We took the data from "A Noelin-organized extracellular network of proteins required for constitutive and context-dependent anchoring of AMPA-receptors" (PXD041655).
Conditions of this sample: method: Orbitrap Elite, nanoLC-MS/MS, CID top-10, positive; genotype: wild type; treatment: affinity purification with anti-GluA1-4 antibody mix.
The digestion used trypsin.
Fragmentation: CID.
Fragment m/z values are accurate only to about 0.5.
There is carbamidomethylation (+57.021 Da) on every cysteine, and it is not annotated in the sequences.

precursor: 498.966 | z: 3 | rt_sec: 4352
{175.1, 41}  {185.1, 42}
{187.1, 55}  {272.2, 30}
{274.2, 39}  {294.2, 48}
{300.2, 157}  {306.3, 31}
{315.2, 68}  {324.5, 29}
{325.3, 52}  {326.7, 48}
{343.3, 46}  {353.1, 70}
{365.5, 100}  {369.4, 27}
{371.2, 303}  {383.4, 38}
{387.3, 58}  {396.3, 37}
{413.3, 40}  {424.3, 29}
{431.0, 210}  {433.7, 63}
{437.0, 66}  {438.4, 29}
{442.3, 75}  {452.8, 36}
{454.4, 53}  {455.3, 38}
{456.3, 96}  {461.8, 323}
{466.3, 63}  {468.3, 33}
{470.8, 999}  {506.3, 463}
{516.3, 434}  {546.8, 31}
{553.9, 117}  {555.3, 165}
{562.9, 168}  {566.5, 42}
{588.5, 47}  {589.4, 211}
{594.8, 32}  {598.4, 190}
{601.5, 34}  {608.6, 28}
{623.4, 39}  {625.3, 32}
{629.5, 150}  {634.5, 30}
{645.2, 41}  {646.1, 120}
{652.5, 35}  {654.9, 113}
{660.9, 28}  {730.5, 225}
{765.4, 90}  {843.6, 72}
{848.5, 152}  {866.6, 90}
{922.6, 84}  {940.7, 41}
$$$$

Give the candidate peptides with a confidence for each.
1. ADIAIAPLTIT[Formyl]LVR (0.90)

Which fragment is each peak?
175.1 y_1 | 274.2 y_2 | 387.3 y_3 | 516.3 y_4 | 629.5 y_5 | 730.5 y_6 | 843.6 y_7 | 940.7 y_8 | 470.8 y_8++ | 506.3 y_9++ | 562.9 y_10++ | 598.4 y_11++ | 654.9 y_12++ | 187.1 b_2 | 300.2 b_3 | 371.2 b_4 | 555.3 b_6 | 652.5 b_7 | 326.7 b_7++ | 765.4 b_8 | 383.4 b_8++ | 866.6 b_9 | 660.9 b_13++ | 461.8 y_8-H2O++ | 553.9 y_10-H2O++ | 589.4 y_11-H2O++ | 646.1 y_12-H2O++ | 466.3 b_5-H2O | 848.5 b_9-H2O | 272.2 a_3 | 456.3 a_5

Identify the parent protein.
Glutamate receptor 2 (Gria2, P23819, Mus musculus), residues 493 to 506 (shared; other genes: 1).

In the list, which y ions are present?
y1, y2, y3, y4, y5, y6, y7, y8, y9, y10, y11 and y12.

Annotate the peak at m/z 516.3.
The peak at m/z 516.3 is the ion y_4, which here means the last 4 residues (TLVR), charge 1+.

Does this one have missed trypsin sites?
No missed sites.